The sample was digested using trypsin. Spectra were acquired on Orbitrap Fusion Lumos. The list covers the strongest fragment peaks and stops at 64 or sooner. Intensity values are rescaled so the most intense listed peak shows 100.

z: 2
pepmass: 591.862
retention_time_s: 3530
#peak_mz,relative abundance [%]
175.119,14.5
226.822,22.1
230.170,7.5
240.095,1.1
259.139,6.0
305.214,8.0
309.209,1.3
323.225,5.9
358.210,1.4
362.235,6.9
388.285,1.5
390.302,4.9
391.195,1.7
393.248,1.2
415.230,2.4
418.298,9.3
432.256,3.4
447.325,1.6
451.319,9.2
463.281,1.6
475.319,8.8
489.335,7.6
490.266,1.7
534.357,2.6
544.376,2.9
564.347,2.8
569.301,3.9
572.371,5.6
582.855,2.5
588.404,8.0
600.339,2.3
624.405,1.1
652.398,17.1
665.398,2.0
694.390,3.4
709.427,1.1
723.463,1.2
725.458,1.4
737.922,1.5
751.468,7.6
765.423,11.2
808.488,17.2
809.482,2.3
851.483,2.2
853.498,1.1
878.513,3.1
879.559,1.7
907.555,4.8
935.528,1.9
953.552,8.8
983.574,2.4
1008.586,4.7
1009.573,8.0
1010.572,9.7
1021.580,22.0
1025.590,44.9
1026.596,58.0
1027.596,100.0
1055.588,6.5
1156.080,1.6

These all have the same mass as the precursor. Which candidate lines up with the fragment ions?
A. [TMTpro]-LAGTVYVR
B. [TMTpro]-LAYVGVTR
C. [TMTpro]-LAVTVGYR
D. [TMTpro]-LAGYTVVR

B, that is, [TMTpro]-LAYVGVTR. Looking at matched b and y ions, we get 6 for A, 10 for B, 7 for C and 7 for D.

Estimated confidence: 0.99
Fragment ions: y_1 at 175.119; y_2-NH3 at 259.139; cleaved tag at 305.214; y_3-NH3 at 358.210; a_1 at 390.302; int AYVG at 391.195; y_4-NH3 at 415.230; b_1 at 418.298; y_4 at 432.256; b_2 at 489.335; prec-H2O^2+ at 582.855; a_3 at 624.405; b_3 at 652.398; y_6 at 694.390; b_4 at 751.468; y_7 at 765.423; b_5 at 808.488; a_6 at 879.559; b_6 at 907.555